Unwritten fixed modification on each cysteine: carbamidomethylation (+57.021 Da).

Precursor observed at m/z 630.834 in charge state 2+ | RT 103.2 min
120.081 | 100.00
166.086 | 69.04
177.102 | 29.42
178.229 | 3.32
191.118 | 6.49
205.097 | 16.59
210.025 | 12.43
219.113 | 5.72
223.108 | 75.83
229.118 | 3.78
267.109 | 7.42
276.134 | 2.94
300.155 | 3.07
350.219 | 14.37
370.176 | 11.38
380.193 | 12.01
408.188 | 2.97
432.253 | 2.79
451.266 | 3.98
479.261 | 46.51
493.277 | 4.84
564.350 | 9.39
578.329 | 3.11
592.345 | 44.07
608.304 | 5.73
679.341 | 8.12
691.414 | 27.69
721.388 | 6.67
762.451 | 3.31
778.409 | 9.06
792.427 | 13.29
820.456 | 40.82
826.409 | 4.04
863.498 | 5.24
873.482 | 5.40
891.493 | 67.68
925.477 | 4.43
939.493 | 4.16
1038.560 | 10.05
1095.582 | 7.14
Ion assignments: 166.09 is y1 +F; 223.11 is y2 +G; 370.18 is y3 +F; 350.22 is b3 +VLH; 479.26 is b4 +E; 592.35 is b5 +I; 691.41 is b6 +V; 820.46 is b7 +E; 891.49 is b8 +A; 1038.56 is b9 +F; 1095.58 is b10 +G; 205.10 is y2-H2O; 873.48 is b8-H2O; 451.27 is a4; 564.35 is a5; 863.50 is a8; 191.12 is internal AF-CO; 219.11 is internal AF; 229.12 is internal VE; 267.11 is internal HE; 276.13 is internal AFG; 300.16 is internal VEA; 380.19 is internal LHE; 493.28 is internal LHEI; 120.08 is imm(F)
Candidate: VLHEIVEAFGF
ID confidence: high, 99%
Bonds covered: 8 of 10; Source protein: Chitin-binding type-4 domain-containing protein (A0A8W8P0S3); Protein positions: 2689-2699; Measured neutral mass: 1259.653 Da

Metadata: The sample was sourced from Magallana hongkongensis. The proteins underwent trypsin digestion. The fragmentation method was HCD, and the measurements were made on Orbitrap Fusion Lumos.